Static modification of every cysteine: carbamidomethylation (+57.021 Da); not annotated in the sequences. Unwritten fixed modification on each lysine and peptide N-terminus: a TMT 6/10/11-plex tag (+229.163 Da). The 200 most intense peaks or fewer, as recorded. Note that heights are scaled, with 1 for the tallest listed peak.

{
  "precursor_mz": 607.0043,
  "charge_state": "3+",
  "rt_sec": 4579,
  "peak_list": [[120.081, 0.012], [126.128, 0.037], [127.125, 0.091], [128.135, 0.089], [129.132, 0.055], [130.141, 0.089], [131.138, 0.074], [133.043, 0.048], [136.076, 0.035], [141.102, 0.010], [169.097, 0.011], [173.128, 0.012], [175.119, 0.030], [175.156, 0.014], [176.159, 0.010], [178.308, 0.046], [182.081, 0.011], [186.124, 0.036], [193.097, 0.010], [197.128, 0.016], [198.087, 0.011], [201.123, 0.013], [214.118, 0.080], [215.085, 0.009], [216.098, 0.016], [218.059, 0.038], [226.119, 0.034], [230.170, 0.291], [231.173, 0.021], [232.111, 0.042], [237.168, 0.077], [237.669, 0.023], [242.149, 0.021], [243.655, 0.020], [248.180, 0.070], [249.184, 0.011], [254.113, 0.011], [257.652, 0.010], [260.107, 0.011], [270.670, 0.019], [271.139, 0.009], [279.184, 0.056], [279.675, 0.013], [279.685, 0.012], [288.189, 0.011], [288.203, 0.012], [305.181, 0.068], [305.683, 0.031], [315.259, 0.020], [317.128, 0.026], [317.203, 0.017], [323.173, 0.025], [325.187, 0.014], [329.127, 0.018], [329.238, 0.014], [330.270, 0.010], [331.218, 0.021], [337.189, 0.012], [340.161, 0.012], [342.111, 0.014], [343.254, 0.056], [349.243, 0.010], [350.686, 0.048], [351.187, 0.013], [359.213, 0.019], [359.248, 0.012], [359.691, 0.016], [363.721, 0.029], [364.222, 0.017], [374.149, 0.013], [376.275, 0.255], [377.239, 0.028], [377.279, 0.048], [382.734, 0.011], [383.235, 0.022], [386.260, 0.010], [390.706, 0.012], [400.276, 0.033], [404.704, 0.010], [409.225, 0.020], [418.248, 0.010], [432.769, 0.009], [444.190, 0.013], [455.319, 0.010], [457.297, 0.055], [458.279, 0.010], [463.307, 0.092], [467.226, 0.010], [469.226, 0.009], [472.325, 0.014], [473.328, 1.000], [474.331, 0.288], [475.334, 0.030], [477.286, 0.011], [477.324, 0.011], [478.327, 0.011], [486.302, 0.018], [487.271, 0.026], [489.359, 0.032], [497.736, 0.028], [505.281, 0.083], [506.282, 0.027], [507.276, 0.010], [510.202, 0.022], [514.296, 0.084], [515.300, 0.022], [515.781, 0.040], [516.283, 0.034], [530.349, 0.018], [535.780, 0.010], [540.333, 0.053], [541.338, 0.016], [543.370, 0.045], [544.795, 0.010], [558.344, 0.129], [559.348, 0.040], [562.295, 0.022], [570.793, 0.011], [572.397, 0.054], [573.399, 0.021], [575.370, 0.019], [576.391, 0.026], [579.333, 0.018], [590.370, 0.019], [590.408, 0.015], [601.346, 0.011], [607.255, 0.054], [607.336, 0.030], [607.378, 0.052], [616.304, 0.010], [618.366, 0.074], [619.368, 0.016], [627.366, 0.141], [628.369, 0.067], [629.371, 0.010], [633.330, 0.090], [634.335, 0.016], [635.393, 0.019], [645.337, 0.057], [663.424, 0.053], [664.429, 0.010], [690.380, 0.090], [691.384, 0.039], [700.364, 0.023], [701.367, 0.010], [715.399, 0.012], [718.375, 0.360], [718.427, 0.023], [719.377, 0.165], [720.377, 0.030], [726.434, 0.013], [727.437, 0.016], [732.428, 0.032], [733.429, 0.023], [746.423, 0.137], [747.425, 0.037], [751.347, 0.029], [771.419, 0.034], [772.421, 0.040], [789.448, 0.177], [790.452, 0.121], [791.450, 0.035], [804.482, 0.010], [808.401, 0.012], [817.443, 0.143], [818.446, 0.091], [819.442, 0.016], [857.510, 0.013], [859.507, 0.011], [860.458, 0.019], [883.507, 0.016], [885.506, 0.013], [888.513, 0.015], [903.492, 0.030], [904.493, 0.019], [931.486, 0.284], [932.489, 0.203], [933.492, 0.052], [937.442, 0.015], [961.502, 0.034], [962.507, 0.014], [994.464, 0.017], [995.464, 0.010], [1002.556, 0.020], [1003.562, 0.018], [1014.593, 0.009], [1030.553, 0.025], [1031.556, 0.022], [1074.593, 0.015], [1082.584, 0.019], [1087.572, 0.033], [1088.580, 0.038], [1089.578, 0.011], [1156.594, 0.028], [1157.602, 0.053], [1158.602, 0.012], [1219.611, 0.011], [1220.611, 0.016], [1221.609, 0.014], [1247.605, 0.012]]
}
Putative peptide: LGGTCVNVGCVPK 0.99
Theoretical neutral mass: 1817.9898 Da
Precursor error: +0.7 ppm
Protein's organism: Mus musculus
Ions assigned:
y2 473.328
b5 718.375
whole tag 230.170
y2 iso1 474.331
b7 931.486
y1 376.275
b7 iso1 932.489
y5 789.448
b5 iso1 719.377
b6 817.443
b4 558.344
y5 iso1 790.452
reporter ion 127.125
b6 iso1 818.446
a5 690.380
reporter ion 128.135
reporter ion 130.141
internal VN 214.118
y2²⁺ 237.168
reporter ion 131.138
b1 343.254
b3 457.297
reporter ion 129.132
y3 572.397
b4-H2O 540.333
b7 iso2 933.492
imm(C(cam)) 133.043
y1 iso1 377.279
internal CV-CO 232.111
b4 iso1 559.348
y5-NH3 772.421
a5 iso1 691.384
internal GC 218.059
b9 iso1 1088.580
reporter ion 126.128
internal VN-CO 186.124
y5 iso2 791.450
b9 1087.572
b2 400.276
y4 732.428
b5 iso2 720.377
a7 903.492
y2 iso2 475.334
internal VGC 317.128
b8 1030.553
y2²⁺ iso1 237.669
y4 iso1 733.429
b5-H2O 700.364
b8 iso1 1031.556
y3 iso1 573.399
whole tag iso1 231.173
y7 1002.556
a1 315.259
a7 iso1 904.493
y7 iso1 1003.562
a4 530.349
internal GGT 216.098
internal VP 197.128
b6 iso2 819.442
b4-H2O iso1 541.338
a10 iso1 1220.611
y6 888.513
a10 iso2 1221.609
internal CVN 374.149
y1-NH3 359.248
y4-NH3 715.399
b10 1247.605
a10 1219.611
internal GGT-H2O 198.087
b9 iso2 1089.578
internal CV 260.107
y2-H2O 455.319
b5-H2O iso1 701.367
internal NVG 271.139

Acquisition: The specimen is from Mus musculus. Sample details: material: jejunal tissue. Protease used: trypsin. Fragmentation by HCD; spectra measured on Orbitrap Fusion Lumos.